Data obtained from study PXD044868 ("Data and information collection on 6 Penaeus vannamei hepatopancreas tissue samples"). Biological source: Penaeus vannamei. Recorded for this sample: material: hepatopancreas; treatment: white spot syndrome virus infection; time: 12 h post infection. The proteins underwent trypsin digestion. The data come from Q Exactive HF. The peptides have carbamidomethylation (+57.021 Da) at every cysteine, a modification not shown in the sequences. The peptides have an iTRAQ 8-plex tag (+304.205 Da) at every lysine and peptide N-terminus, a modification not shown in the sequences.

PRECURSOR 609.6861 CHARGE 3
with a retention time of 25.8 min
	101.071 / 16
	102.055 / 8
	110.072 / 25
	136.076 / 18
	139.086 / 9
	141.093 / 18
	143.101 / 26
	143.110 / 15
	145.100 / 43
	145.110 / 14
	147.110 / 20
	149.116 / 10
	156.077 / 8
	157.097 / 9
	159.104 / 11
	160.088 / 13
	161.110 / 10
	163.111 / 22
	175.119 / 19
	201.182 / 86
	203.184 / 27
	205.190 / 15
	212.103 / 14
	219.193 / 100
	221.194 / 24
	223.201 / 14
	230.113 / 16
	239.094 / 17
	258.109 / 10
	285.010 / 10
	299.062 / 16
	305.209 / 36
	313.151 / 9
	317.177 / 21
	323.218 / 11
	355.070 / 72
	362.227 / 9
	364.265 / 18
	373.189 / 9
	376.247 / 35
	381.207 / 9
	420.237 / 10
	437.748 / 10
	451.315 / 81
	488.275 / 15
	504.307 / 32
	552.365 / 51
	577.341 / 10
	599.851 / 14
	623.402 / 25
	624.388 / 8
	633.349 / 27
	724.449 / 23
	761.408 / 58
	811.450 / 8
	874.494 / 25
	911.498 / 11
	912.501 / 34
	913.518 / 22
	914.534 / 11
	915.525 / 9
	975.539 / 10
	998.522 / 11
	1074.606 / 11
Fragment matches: y1 at 451.315, b4 at 761.408, y2 at 552.365, cleaved tag at 305.209, b1 at 376.247, b2 at 504.307, b3 at 633.349, b5 at 874.494, y3 at 623.402, y4 at 724.449, imm(Q) at 101.071, b6 at 975.539, imm(E) at 102.055
Best hit: AQEQLTQTATK
Confidence: 0.99
Also possible: -
Modifications: only the fixed ones | Formula: C64[13C]14H135N21[15N]2O26 | Monoisotopic mass: 1826.0359 Da | Matched intensity: 30% | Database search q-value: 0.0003 | From protein: Putative ribosome-binding protein 1 isoform X4 (C7M84_002150, A0A3R7N799) | Residues: 200-210 | Protein's organism: Penaeus vannamei | Residues the ladder does not order: none